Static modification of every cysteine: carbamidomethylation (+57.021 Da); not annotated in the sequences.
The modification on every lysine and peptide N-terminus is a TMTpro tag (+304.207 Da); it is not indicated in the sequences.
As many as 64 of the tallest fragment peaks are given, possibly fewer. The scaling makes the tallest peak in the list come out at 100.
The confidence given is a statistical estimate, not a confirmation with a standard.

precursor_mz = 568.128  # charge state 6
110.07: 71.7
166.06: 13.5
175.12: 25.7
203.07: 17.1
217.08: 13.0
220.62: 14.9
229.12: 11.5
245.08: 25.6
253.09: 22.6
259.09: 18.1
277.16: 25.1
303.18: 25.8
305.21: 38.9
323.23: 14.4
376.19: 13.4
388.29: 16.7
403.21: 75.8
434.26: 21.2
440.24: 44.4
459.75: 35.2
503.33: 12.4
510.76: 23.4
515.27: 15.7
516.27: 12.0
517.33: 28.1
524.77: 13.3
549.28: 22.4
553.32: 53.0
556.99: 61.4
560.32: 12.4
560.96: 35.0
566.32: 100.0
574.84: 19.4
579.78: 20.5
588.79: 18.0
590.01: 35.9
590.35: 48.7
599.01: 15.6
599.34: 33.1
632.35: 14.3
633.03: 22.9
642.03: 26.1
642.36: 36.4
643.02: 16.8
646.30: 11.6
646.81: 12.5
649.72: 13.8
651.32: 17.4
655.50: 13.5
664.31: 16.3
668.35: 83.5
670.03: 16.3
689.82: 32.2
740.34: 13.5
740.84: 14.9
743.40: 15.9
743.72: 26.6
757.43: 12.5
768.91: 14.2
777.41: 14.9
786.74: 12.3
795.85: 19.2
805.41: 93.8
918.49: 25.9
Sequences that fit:
1) EDDSIRPFKVETSDEEIHDLHQR, 99%
PTMs: only the fixed ones | Elemental formula: C134[13C]14H233N37[15N]4O50 | Calculated monoisotopic mass: 3402.7301 Da | Bond coverage: 17 of 22 | Source protein: Epoxide hydrolase 1 (EPHX1, P07099) | Residues: 44-66 | Order not fixed by the main ion series: S4-R6, P7-K9
Ions assigned: 110.07 is Imm-H, 175.12 is y1+, 203.07 is internal-DS, 217.08 is internal-DE-CO, 220.62 is y3++, 229.12 is internal-VE, 245.08 is internal-DE, 253.09 is internal-HD, 259.09 is internal-EE, 277.16 is y4++, 303.18 is y2+, 305.21 is tag ion, 403.21 is y6++, 434.26 is b1+, 440.24 is y3+, 459.75 is y7++, 510.76 is b6++, 515.27 is y8-H2O++, 549.28 is b2+, 553.32 is y4+, 566.32 is b9+++, 579.78 is y9-H2O++, 588.79 is y9++, 599.34 is b10+++, 642.36 is b11+++, 646.30 is y10++, 651.32 is y5-NH3+, 664.31 is b3+, 668.35 is y5+, 689.82 is y11++, 740.34 is y12++, 740.84 is y12++ M+1, 743.40 is b14+++, 795.85 is y13-H2O++, 805.41 is y6+, 918.49 is y7+

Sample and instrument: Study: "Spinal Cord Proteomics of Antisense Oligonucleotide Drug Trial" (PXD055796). The sample was sourced from Homo sapiens. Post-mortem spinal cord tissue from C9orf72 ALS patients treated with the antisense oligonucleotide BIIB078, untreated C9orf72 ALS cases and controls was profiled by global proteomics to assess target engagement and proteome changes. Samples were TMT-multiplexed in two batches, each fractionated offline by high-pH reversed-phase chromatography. Cleaved with trypsin. The peptide ions were fragmented by HCD; the mass spectrometer was Orbitrap Astral.